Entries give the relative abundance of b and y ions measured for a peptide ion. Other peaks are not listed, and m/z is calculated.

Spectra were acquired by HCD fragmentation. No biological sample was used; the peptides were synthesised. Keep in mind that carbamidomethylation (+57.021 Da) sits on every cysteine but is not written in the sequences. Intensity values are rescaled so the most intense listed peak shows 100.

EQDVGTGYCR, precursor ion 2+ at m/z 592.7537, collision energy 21
175.119 3 y1
258.108 10 b2
335.150 7 y2
373.135 6 b3
406.690 1 y7^2
464.203 3 y8^2
472.204 6 b4
498.213 5 y3
528.232 2 y9^2
529.225 2 b5
555.234 26 y4
630.273 2 b6
656.282 14 y5
687.294 1 b7
713.304 100 y6
812.372 11 y7
927.399 25 y8
1010.388 1 b9

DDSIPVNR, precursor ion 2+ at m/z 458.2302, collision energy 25
175.119 1 y1
231.061 9 b2
243.145 7 y4^2
289.162 1 y2
299.687 1 y5^2
318.093 21 b3
343.203 1 y6^2
388.230 1 y3
431.177 2 b4
485.283 100 y4
598.367 4 y5
685.399 9 y6
800.426 1 y7

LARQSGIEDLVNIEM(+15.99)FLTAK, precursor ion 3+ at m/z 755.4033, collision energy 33
147.113 14 y1
185.128 11 b2
218.150 9 y2
319.198 26 y3
341.230 2 b3
363.716 2 b7^2
428.238 6 b8^2
432.282 8 y4
484.760 2 y8^2
485.751 65 b9^2
542.293 14 b10^2
556.320 2 b5
579.350 9 y5
591.315 2 y10^2
591.828 2 b11^2
613.342 18 b6
648.849 4 b12^2
705.391 8 b13^2
726.426 27 b7
855.428 42 y7
968.512 15 y8
970.495 100 b9
1040.541 9 y18^2
1082.555 39 y9
1083.579 60 b10
1181.623 9 y10
1182.648 18 b11
1296.691 10 b12